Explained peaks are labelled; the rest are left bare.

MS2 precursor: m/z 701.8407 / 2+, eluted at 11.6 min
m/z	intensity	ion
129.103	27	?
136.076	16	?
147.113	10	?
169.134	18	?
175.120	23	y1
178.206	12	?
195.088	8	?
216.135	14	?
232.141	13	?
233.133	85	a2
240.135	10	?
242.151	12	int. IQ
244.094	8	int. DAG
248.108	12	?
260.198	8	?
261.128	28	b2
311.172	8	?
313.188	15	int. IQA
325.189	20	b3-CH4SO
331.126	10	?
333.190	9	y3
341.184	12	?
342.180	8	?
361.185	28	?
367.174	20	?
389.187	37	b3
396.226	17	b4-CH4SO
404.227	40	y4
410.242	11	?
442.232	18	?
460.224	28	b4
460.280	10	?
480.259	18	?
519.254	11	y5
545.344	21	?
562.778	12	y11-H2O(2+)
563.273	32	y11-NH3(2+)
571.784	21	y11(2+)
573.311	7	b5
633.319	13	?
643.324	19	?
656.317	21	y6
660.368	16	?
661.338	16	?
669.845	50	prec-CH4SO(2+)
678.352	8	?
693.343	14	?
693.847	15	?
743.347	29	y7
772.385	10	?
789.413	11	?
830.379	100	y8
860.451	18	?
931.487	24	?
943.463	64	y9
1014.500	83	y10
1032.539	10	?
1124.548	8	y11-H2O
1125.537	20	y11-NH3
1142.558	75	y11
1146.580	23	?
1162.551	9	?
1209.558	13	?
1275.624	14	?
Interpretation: M[+15.9949]IQALSSHDAGTR
Confidence in the match: confident
Also possible: nothing close
Modified residues: oxidation on M1; Molecular formula: C56H95N19O21S; Calculated monoisotopic mass: 1401.6671 Da; Matched intensity: 61%; Bonds covered: 10 of 12; Species: Homo sapiens

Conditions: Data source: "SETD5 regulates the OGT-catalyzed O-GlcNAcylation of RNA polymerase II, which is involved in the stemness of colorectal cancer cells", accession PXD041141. This one is from Homo sapiens. The study asks how SETD5 drives stemness of colorectal cancer cells and whether it mediates OGT-catalyzed O-GlcNAcylation of RNA polymerase II. For mass spectrometry, Flag-tagged SETD5 was expressed in HEK293T cells together with OGT under OGA inhibitor (Thiamet-G) treatment, immunoprecipitated, and gel-digested to map its O-GlcNAcylation sites. Experimental condition: material: cells; genotype: overexpression of Flag-tagged SETD5 and OGT; treatment: Thiamet-G (OGA inhibitor); extract: anti-FLAG immunoprecipitation, SETD5 gel band in-gel tryptic digest. Digested with trypsin. Instrument: Orbitrap Fusion Lumos; fragmentation: HCD.